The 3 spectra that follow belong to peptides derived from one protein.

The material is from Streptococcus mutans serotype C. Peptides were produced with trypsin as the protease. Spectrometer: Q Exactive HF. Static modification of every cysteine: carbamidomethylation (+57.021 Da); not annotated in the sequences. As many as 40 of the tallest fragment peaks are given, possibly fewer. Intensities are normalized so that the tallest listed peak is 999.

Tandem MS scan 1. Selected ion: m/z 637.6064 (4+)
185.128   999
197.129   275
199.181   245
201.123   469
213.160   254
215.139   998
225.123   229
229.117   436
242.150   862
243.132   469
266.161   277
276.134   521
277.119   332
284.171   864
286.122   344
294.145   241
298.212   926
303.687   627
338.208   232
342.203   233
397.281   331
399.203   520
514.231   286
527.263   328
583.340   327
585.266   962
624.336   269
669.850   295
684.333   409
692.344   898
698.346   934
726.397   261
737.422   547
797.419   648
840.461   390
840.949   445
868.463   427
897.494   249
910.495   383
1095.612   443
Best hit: ELIQASLLDLIDQGKLVIADDHK
Reliability: very strong
Fragment assignments: 185.128 = int IA; 201.123 = int SL; 213.160 = int LV; 215.139 = a2; 225.123 = b2-18; 229.117 = int LD; 242.150 = int IQ; 243.132 = b2; 266.161 = y2-18; 284.171 = y2; 338.208 = b3-18; 342.203 = int LLD; 397.281 = int LVIA; 399.203 = y3; 514.231 = y4; 585.266 = y5; 624.336 = b6-18; 669.850 = y12^2; 698.346 = y6; 726.397 = y13^2; 737.422 = b7-18; 797.419 = y7; 840.461 = y15^2; 910.495 = y8; 1095.612 = y10

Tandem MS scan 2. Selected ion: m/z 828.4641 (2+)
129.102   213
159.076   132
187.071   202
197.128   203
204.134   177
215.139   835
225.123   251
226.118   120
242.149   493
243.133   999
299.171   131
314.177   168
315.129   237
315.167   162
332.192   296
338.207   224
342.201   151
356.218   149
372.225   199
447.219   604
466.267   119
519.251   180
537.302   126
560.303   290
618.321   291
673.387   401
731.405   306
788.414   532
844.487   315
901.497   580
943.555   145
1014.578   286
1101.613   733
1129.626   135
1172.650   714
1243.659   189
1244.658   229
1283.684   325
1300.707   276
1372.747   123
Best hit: ELIQASLLDLIDQGK
Reliability: very strong
Fragment assignments: 129.102 = y1-18; 159.076 = int AS; 204.134 = y2; 215.139 = a2; 225.123 = b2-18; 242.149 = int IQ; 243.133 = b2; 315.167 = y3-17; 332.192 = y3; 338.207 = b3-18; 342.201 = int LLD; 356.218 = b3; 447.219 = y4; 466.267 = b4-18; 537.302 = b5-18; 560.303 = y5; 673.387 = y6; 788.414 = y7; 901.497 = y8; 1014.578 = y9; 1101.613 = y10; 1172.650 = y11; 1283.684 = y12-17; 1300.707 = y12

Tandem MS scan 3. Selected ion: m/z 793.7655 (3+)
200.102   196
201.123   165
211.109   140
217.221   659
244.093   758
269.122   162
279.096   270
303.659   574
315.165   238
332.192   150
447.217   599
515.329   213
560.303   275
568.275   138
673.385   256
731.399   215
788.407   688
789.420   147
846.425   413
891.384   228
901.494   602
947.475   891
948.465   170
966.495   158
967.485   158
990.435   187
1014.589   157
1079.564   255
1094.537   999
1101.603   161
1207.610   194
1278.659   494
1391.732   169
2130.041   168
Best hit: YDLGFKELIQASLLDLIDQGK
Reliability: very strong
Fragment assignments: 200.102 = int QA; 201.123 = int SL; 279.096 = b2; 315.165 = y3-17; 332.192 = y3; 447.217 = y4; 560.303 = y5; 673.385 = y6; 731.399 = b13-17^2; 788.407 = y7; 901.494 = y8; 948.465 = b8-18; 966.495 = b8; 1014.589 = y9; 1079.564 = b9; 1101.603 = y10; 1278.659 = b11
Apparently also in the isolation window: DQVEGAQYVIALFTDTDLVQR, charge 3, m/z 794.40; its peaks: 244.093 = b2; 515.329 = y4; 846.425 = y7; 891.384 = b8; 947.475 = y8; 1094.537 = y9

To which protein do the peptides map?
DUF2207 domain-containing protein (IGS65_006605, A0AAX1K1E8).

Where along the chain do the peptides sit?
YDLGFKELIQASLLDLIDQGK (323-343), ELIQASLLDLIDQGK (329-343), ELIQASLLDLIDQGKLVIADDHK (329-351).

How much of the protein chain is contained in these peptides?
The peptides cover 29 of the 633 residues, i.e. 5%.